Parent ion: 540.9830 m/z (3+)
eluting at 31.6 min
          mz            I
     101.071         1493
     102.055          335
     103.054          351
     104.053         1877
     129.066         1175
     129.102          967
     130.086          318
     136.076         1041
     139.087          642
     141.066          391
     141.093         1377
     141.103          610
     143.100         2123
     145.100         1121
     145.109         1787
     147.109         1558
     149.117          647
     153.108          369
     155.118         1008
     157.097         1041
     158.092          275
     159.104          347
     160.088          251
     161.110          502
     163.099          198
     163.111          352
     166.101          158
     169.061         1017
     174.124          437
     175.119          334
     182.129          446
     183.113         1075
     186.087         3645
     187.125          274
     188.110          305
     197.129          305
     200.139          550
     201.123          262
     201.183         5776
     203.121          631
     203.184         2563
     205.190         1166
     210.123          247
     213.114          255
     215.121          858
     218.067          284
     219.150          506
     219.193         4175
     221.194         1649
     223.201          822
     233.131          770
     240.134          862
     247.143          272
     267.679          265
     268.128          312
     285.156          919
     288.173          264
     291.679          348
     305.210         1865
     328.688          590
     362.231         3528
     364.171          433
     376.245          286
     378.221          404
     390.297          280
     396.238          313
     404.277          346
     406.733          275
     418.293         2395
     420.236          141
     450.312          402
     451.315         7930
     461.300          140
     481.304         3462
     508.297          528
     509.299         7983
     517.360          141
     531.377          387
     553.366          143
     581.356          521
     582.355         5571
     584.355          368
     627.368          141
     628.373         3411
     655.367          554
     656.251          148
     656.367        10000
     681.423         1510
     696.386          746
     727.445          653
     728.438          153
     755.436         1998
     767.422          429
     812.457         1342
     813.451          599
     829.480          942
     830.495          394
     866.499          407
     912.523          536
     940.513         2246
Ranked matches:
#1 [iTRAQ8plex]-GFFVGQVMK[iTRAQ8plex] (confidence 99%)
PTMs: an iTRAQ 8-plex tag on the N-terminus and an iTRAQ 8-plex tag on K9
Chemical formula: C62[13C]14H121N17[15N]2O17S
Calculated mass: 1619.9319 Da
Bond coverage: 8 of 8
Organism: Microcystis aeruginosa
Order not fixed by the main ion series: none
What each peak is:
b3 656.367
b2 509.299
y1 451.315
y2 582.355
int(GQ) 186.087
b1 362.231
a2 481.304
a3 628.373
b6 940.513
b4 755.436
Imm-M 104.053
intact tag 305.210
y3 681.423
Imm-Q 101.071
b5 812.457
int(VG) 157.097
int(VG-CO) 129.102
int(VGQ) 285.156
a4 727.445
a6 912.523
int(FV-CO) 219.150
y5 866.499
y2(2+) 291.679
int(GQ-CO) 158.092
int(FV) 247.143

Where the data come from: The sample was sourced from Microcystis aeruginosa. Recorded for this sample: strain: FACHB-905; material: cells; medium: BG-11 with varied phosphorus; time: 7 days; mixed conditions: phosphorus 5.4 mg/L (2 replicates), 0.054 mg/L (3 replicates), 0 mg/L (3 replicates); fraction: SCX fraction 6. The sample was digested using trypsin. Precursors were fragmented using HCD; instrument: Q Exactive HF.